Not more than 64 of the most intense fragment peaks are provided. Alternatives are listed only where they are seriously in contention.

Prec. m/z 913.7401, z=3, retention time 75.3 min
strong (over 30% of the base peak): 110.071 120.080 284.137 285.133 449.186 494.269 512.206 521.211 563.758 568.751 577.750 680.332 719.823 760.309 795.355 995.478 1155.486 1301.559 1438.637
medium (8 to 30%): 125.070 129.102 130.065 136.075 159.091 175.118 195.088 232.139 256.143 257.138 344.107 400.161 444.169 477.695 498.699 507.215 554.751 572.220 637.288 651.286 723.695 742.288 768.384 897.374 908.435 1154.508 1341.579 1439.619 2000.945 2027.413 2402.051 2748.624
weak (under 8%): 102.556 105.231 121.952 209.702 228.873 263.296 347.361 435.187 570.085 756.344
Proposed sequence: HFDC[Carbamidomethyl]TVHGSLFPWC[Carbamidomethyl]SLDADYVGR (near certain)
Modifications: carbamidomethylation on C4 and carbamidomethylation on C14
Calculated mass: 2738.2006 Da
Measured neutral mass: 2738.198 Da
Labelled peaks: 110.071 imm H, 120.080 imm F, 136.075 imm Y, 159.091 imm W, 175.118 y1+, 195.088 HG internal, 232.139 y2+, 256.143 PW-CO internal, 257.138 a2+, 284.137 PW internal, 285.133 b2+, 400.161 b3+, 435.187 DYVG internal, 444.169 PWC[Carbamidomethyl] internal, 449.186 b7++, 477.695 b8++, 494.269 y4+, 512.206 b9-H2O++, 521.211 b9++, 568.751 b10-H2O++, 577.750 b10++, 651.286 b11++, 680.332 y6+, 719.823 y12++, 742.288 b6-H2O+, 760.309 b6+, 795.355 y7+, 897.374 b7+, 908.435 y8+, 995.478 y9+, 1154.508 b10+, 1155.486 y10+, 1301.559 b11+, 1341.579 y11+, 1438.637 y12+

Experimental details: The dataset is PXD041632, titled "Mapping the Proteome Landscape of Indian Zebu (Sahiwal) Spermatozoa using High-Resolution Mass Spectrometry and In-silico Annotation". Sample source (organism): Bos taurus. Sperm peptides fractionated with Pierce high pH reversed-phase kit (30 fractions); nano-LC 1200 with 50 cm C18 column, 90 min gradient; Bruker maXis qTOF, positive ESI, data-dependent acquisition, top 6 CID. Sample details: strain: Sahiwal; material: spermatozoa. Protein cleavage by trypsin. MS instrument: maXis.